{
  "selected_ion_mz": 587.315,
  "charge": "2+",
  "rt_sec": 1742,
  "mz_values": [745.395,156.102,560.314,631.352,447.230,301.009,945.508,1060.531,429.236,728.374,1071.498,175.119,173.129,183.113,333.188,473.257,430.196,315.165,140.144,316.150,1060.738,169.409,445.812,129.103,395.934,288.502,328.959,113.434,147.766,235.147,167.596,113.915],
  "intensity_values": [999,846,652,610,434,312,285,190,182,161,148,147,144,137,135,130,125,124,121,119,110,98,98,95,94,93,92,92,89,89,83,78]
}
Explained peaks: {"175.119": "y1", "333.188": "y3", "447.230": "y4", "560.314": "y5", "631.352": "y6", "745.395": "y7", "945.508": "y8", "473.257": "y8²⁺", "1060.531": "y9", "429.236": "b3", "728.374": "y7-NH3", "315.165": "K[+72.0211]N internal", "316.150": "DK[+72.0211] internal", "430.196": "DK[+72.0211]N internal"}
Match: LDK[+72.0211]NAINSAR
Certainty: 0.90
Next best: n/a
Modifications: lactylation on K3
Chemical formula: C48H84N16O18
Calculated monoisotopic mass: 1172.6149 Da
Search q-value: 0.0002

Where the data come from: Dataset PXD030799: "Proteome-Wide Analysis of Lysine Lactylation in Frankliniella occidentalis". The biological material was derived from Frankliniella sp. BIOUG14947-G11. Recorded for this sample: material: whole insect; extract: anti-lactyllysine immunoaffinity enrichment. Digestion protease: trypsin. Instrument used: Q Exactive HF. Fragmentation used: HCD.